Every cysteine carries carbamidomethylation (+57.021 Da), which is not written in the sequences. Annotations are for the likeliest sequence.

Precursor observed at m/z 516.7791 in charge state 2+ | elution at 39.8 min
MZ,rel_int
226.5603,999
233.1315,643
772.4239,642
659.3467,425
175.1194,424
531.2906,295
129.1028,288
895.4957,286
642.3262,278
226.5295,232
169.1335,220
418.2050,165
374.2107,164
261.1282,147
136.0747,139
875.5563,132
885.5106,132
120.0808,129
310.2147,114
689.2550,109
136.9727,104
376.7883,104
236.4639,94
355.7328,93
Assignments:
  175.12 y1
  233.13 a2
  261.13 b2
  310.21 b3-CH4SO
  374.21 b3
  418.21 y3
  531.29 y4
  642.33 y5-NH3
  659.35 y5
  772.42 y6
  885.51 y7
Likeliest peptide: M(+15.99)LLQLNER
Confidence in the match: confident, 99%
Next best: none in contention
Molecular formula: C43H77N13O14S | Precursor mass error: +0.3 ppm | Matched intensity: 54% | Cleavages seen: 6 of 7 | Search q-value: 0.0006 | Measured neutral mass: 1031.544 Da

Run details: Source organism: Fomitopsis pinicola. Proteins were digested with trypsin. MS instrument: Orbitrap Exploris 480.